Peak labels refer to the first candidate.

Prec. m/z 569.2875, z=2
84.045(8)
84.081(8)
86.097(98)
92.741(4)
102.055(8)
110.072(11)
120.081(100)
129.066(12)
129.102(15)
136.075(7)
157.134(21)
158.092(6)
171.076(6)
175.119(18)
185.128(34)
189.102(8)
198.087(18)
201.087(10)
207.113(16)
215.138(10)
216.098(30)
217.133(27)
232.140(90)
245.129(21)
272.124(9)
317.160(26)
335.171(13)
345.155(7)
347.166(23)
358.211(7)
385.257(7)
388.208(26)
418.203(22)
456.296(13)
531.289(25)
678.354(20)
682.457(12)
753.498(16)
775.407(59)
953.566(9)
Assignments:
- imm. L/I, 86.097
- imm. F, 120.081
- b2, 129.066
- int(LA-28), 157.134
- y1-17, 158.092
- y1, 175.119
- int(LA), 185.128
- b3-18, 198.087
- b3, 216.098
- int(FP-28), 217.133
- y2, 232.140
- int(FP), 245.129
- b4-18, 345.155
- y3, 347.166
- int(PFL), 358.211
- y7^2, 388.208
- y4, 418.203
- y5, 531.289
- y6, 678.354
- y7, 775.407
Peptide: AGSFPFLAN(+0.98)GR
How sure: 99%
Formula: C52H76N14O15
Explained intensity: 75%
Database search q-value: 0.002
Observed mass: 1136.560 Da
Order not shown by the fragments: A1-G2

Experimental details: Protein digestion was performed with trypsin. The measurements were made on Q Exactive.